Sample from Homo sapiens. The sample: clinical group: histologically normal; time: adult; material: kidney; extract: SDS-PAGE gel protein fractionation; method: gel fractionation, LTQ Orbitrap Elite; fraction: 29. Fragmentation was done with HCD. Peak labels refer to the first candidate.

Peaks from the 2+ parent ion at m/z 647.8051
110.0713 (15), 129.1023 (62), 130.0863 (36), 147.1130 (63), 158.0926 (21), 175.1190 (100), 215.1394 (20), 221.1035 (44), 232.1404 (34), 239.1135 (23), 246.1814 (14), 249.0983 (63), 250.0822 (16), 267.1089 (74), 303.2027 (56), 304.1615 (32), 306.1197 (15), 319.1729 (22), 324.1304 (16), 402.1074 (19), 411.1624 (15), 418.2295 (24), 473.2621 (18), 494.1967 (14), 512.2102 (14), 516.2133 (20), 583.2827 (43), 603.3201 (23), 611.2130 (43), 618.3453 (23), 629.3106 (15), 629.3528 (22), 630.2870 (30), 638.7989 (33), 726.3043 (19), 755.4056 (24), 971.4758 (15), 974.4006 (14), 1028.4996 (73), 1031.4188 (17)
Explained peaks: {"147.1130": "y_1", "246.1814": "y_2", "303.2027": "y_3", "418.2295": "y_4", "618.3453": "y_6", "755.4056": "y_7", "971.4758": "y_9", "1028.4996": "y_10", "583.2827": "y_11^2", "267.1089": "b_2", "324.1304": "b_3", "411.1624": "b_4", "129.1023": "y_1-H2O", "130.0863": "y_1-NH3", "249.0983": "b_2-H2O", "306.1197": "b_3-H2O", "974.4006": "b_9-H2O", "1031.4188": "b_10-H2O", "516.2133": "b_10-H2O^2", "239.1135": "a_2", "638.7989": "precursor-H2O^2", "110.0713": "imm(H)"}
Sequence: EHGSEHTVDGVK (near certain)
Mods: none | Calculated monoisotopic mass: 1293.5949 Da | Mass error: +0.5 ppm | Explained intensity: 59% | From protein: Carbonic anhydrase 1 (CA1, P00915) | Residues: 103-114 | Neutral mass: 1293.596 Da | Stretches of unproven order: T7-V8